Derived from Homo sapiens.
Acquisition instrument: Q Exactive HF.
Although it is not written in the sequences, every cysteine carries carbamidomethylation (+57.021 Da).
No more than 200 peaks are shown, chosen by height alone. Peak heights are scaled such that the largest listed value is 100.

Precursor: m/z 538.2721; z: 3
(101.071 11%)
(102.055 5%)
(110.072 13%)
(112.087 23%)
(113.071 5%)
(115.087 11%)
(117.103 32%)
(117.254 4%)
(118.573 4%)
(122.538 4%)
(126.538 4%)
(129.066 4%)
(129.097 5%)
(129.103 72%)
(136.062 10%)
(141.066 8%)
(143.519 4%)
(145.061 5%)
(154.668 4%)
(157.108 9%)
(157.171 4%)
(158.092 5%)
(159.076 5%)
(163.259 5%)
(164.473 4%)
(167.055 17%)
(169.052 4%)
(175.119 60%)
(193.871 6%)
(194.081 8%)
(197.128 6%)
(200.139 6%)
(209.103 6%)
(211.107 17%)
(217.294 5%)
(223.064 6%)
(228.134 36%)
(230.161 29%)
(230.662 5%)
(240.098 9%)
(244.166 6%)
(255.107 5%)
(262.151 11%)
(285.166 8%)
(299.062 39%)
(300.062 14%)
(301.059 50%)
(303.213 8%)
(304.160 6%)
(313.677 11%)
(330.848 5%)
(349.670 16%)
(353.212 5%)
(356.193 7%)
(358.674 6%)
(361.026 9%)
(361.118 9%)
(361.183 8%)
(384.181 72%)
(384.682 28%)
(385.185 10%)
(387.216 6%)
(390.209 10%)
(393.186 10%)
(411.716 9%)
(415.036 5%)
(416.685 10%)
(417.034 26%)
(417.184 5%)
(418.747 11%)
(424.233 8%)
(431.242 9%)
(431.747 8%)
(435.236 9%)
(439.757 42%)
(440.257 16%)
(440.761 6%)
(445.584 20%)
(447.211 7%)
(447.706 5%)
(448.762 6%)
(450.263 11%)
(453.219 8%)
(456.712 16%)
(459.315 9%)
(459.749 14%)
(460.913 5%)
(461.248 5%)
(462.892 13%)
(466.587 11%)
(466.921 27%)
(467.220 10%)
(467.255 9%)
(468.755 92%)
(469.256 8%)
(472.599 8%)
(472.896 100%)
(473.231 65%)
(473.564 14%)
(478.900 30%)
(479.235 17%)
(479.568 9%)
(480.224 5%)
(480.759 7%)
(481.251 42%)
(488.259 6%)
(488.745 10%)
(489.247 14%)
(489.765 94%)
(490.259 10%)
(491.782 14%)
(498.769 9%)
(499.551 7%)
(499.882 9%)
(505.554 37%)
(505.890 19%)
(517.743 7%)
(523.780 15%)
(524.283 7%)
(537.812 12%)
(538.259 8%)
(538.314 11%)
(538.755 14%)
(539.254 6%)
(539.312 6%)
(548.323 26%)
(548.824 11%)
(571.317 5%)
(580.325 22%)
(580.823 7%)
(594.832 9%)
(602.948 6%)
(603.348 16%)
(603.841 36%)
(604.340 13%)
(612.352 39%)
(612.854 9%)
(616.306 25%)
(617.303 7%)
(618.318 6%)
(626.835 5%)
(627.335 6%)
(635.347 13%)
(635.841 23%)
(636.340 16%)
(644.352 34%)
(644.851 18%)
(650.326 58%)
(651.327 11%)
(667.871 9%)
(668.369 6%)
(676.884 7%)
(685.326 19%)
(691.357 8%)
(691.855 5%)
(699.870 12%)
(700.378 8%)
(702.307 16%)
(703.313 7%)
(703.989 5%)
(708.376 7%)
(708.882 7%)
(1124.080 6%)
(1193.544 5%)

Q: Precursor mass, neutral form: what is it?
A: The calculation (m/z − 1.00728) × 3 returns 1611.794 Da.

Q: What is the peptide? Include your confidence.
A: VQQLM[Oxidation]AKGS[Phospho]DKRR
Est. probability: 0.99

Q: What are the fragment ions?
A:
| m/z | ion |
|---|---|
| 101.071 | Imm-Q |
| 112.087 | Imm-R-17 |
| 157.108 | y1-18 |
| 158.092 | y1-17 |
| 175.119 | y1 |
| 200.139 | a2 |
| 211.107 | b2-17 |
| 228.134 | b2 |
| 230.161 | y3^2 |
| 230.662 | y3^2 13C |
| 356.193 | b3 |
| 450.263 | y8-98^2 |
| 459.315 | y3 |
| 523.780 | y9-98^2 |
| 524.283 | y9-98^2 13C |
| 580.325 | y10-98^2 |
| 580.823 | y10-98^2 13C |
| 616.306 | b5 |
| 617.303 | b5 13C |
| 644.352 | y11-98^2 |
| 644.851 | y11-98^2 13C |
| 708.376 | y12-98^2 |
| 708.882 | y12-98^2 13C |

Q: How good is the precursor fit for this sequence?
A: With a calculated m/z of 538.2712, the error comes to +1.8 ppm.